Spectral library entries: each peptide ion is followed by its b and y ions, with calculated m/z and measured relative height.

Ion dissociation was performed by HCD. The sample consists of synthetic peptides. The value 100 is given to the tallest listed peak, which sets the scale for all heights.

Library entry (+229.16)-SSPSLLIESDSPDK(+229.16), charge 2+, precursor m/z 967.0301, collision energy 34
317.202 ... 26 b1+, 376.276 ... 100 y1+, 404.234 ... 46 b2+, 491.303 ... 4 y2+, 501.287 ... 1 b3+, 588.355 ... 40 y3+, 675.387 ... 86 y4+, 701.403 ... 35 b5+, 765.417 ... 1 y12++, 790.414 ... 9 y5+,
814.487 ... 45 b6+, 877.446 ... 23 y6+, 927.571 ... 23 b7+, 1006.489 ... 21 y7+, 1056.614 ... 15 b8+, 1119.573 ... 15 y8+, 1143.646 ... 3 b9+, 1232.657 ... 9 y9+, 1258.673 ... 27 b10+, 1345.705 ... 8 b11+,
1432.773 ... 2 y11+, 1529.826 ... 7 y12+, 1557.785 ... 7 b13+, 1616.858 ... 3 y13+

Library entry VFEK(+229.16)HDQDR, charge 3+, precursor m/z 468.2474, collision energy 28
175.119 ... 100 y1+, 247.144 ... 12 b2+, 335.649 ... 22 y5++, 418.204 ... 29 y3+, 493.269 ... 7 b6++, 514.278 ... 42 y6++, 533.231 ... 34 y4+, 557.298 ... 8 b7++, 578.799 ... 64 y7++, 614.812 ... 8 b8++,
652.333 ... 49 y8++, 670.290 ... 35 y5+, 733.445 ... 9 b4+

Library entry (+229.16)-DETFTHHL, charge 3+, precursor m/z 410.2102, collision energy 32
132.102 ... 7 y1+, 203.614 ... 2 y3++, 254.137 ... 7 y4++, 269.161 ... 98 y2+, 327.672 ... 3 y5++, 345.197 ... 59 b1+, 406.220 ... 21 y3+, 474.240 ... 100 b2+, 480.735 ... 2 b6++, 507.267 ... 33 y4+,
575.287 ... 77 b3+, 654.336 ... 12 y5+, 722.356 ... 9 b4+, 823.404 ... 6 b5+, 960.462 ... 2 b6+

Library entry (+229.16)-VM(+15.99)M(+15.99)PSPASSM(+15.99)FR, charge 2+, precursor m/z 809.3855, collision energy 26
175.119 ... 40 y1+, 322.187 ... 8 y2+, 329.239 ... 100 b1+, 476.274 ... 38 b2+, 556.255 ... 10 y4+, 623.309 ... 52 b3+, 643.287 ... 6 y5+, 645.270 ... 15 y11++, 807.394 ... 39 b5+, 811.377 ... 35 y7+,
975.484 ... 19 b7+, 995.461 ... 82 y9+, 1062.516 ... 14 b8+, 1142.497 ... 18 y10+, 1149.548 ... 11 b9+, 1296.583 ... 12 b10+, 1443.652 ... 9 b11+

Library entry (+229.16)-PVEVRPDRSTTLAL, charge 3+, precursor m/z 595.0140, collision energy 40
132.102 ... 36 y1+, 203.139 ... 26 y2+, 405.755 ... 18 b5++, 426.291 ... 33 b2+, 511.795 ... 28 b7++, 555.334 ... 100 b3+, 614.854 ... 64 y11++, 654.402 ... 11 b4+, 734.409 ... 8 b11++, 761.452 ... 20 y7+,
790.952 ... 5 b12++, 973.531 ... 21 y9+

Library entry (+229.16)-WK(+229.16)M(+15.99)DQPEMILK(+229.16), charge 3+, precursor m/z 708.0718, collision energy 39
376.276 ... 94 y1+, 387.257 ... 18 b2++, 416.250 ... 21 b1+, 480.293 ... 3 y6++, 489.360 ... 100 y2+, 518.289 ... 76 b4++, 582.318 ... 21 b5++, 602.444 ... 45 y3+, 695.365 ... 18 b7++, 733.484 ... 48 y4+,
760.886 ... 9 b8++, 773.507 ... 6 b2+, 862.527 ... 18 y5+, 959.580 ... 48 y6+, 1035.570 ... 3 b4+, 1087.638 ... 15 y7+, 1202.665 ... 3 y8+

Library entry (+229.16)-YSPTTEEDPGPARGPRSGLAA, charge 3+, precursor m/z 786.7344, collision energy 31
393.234 ... 2 b1+, 480.266 ... 3 b2+, 603.839 ... 100 y13++, 1152.526 ... 13 b8+

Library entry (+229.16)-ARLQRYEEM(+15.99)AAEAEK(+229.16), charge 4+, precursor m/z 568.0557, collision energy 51
229.158 ... 10 b2++, 285.522 ... 7 b5+++, 285.700 ... 2 b3++, 301.207 ... 7 b1+, 339.877 ... 3 b6+++, 349.729 ... 5 b4++, 376.276 ... 100 y1+, 382.891 ... 30 b7+++, 425.905 ... 34 b8+++, 427.780 ... 9 b5++,
457.308 ... 4 b2+, 474.917 ... 3 b9+++, 505.318 ... 47 y2+, 509.311 ... 3 b6++, 570.393 ... 3 b3+, 573.833 ... 15 b7++, 576.355 ... 34 y3+, 638.354 ... 21 b8++, 698.451 ... 4 b4+, 705.398 ... 11 y4+,
776.435 ... 3 y5+

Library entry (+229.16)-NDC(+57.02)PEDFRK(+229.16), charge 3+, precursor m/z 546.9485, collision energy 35
340.226 ... 100 y3++, 344.213 ... 3 b1+, 376.276 ... 11 y1+, 397.740 ... 7 y4++, 459.240 ... 15 b2+, 510.787 ... 2 y6++, 590.803 ... 15 y7++, 619.271 ... 8 b3+, 648.316 ... 1 y8++, 845.366 ... 2 b5+,
960.393 ... 17 b6+

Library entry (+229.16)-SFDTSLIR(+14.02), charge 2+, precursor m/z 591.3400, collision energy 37
189.135 ... 100 y1+, 302.219 ... 4 y2+, 317.202 ... 17 b1+, 415.303 ... 3 y3+, 464.271 ... 7 b2+, 502.335 ... 5 y4+, 579.298 ... 55 b3+, 603.382 ... 62 y5+, 680.345 ... 13 b4+, 718.409 ... 7 y6+,
767.377 ... 54 b5+, 865.478 ... 9 y7+, 880.461 ... 43 b6+, 993.545 ... 13 b7+

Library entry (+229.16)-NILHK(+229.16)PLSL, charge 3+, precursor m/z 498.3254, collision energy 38
110.071 ... 53 H immonium, 132.102 ... 4 y1+, 219.134 ... 11 y2+, 332.218 ... 5 y3+, 344.213 ... 22 b1+, 354.224 ... 21 b4++, 429.271 ... 12 y4+, 457.297 ... 63 b2+, 462.297 ... 2 y6++, 532.853 ... 100 b5++,
570.381 ... 70 b3+, 637.921 ... 1 b7++, 707.440 ... 13 b4+, 786.529 ... 11 y5+, 923.588 ... 2 y6+

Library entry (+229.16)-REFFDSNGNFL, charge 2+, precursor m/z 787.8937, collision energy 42
132.102 ... 5 y1+, 279.170 ... 15 y2+, 386.271 ... 13 b1+, 462.742 ... 100 b5++, 506.258 ... 14 b6++, 515.314 ... 5 b2+, 563.280 ... 28 b7++, 591.791 ... 26 b8++, 648.812 ... 20 b9++, 662.382 ... 5 b3+,
809.451 ... 6 b4+, 924.478 ... 32 b5+, 1011.510 ... 4 b6+, 1125.553 ... 5 b7+, 1182.574 ... 8 b8+, 1296.617 ... 11 b9+